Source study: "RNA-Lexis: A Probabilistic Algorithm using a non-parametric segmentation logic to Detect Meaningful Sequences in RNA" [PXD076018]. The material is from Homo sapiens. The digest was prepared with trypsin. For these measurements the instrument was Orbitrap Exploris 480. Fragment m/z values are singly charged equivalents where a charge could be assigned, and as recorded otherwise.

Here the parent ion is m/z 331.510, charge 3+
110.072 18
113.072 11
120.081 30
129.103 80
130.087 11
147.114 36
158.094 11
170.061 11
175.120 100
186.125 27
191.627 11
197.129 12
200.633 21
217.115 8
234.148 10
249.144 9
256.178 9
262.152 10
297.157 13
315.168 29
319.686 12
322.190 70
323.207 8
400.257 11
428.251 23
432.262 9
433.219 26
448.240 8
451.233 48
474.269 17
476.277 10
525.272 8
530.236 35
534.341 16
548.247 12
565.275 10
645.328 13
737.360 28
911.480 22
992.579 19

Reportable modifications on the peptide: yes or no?
None.

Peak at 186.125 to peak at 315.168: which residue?
A residue mass of 129.043, that of glutamate (E), matches the observed gap of 129.043.

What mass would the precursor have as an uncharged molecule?
Taking the proton mass 1.00728 off the m/z and then multiplying by 3 gives 991.508 Da.

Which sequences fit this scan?
GKELNEFR (high, 99%)

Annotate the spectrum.
175.120: y1; 322.190: y2; 451.233: y3; 565.275: y4; 186.125: b2; 315.168: b3; 428.251: b4; 158.094: y1-NH3; 433.219: y3-H2O; 217.115: y3-H2O^2; 548.247: y4-NH3; 297.157: b3-H2O; 525.272: b5-NH3; 400.257: a4; 120.081: imm F

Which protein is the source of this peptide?
Prefoldin subunit 2 (PFDN2, Q9UHV9), residues 112 to 119.

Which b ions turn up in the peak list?
b2, b3 and b4.

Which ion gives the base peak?
m/z 175.120 is identified as y1, representing the last residue (R), charge 1+.

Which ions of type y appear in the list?
y1, y2, y3 and y4.